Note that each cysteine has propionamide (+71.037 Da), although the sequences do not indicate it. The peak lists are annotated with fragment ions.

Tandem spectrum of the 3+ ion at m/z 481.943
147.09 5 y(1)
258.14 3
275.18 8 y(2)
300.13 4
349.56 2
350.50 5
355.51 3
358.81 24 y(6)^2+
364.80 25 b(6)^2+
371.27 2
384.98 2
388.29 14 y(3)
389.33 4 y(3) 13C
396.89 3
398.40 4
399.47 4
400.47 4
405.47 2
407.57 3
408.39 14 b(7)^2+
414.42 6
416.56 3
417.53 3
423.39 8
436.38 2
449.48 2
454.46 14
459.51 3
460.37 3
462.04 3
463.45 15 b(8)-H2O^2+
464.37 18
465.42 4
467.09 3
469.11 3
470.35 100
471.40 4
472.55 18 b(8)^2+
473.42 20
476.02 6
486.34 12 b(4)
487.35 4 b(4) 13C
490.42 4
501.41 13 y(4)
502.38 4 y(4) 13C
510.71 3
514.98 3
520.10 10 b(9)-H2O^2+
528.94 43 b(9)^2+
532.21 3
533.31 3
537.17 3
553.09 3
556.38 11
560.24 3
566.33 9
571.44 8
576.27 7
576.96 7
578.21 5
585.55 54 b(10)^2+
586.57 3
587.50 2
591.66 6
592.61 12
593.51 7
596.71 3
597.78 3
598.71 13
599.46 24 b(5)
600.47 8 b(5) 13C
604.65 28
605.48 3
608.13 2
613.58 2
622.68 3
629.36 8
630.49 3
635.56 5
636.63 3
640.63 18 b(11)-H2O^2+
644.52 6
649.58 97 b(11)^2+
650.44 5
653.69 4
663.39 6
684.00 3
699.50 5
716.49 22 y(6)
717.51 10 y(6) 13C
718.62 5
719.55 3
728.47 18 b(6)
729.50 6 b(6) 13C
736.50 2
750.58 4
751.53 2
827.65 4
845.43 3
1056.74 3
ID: RITDLESQLLQK
Certainty: 99%
PTMs: none
Formula: C62H110N18O21
Theoretical neutral mass: 1442.8093 Da
Cleavages seen: 8 of 11
Order taken from the database: R1-D4

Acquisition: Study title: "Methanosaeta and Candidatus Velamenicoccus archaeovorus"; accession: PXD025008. Digestion was done with trypsin. Instrument and fragmentation method: LTQ Orbitrap Velos, CID. Fragment masses are of low resolution, good to about 0.5 m/z.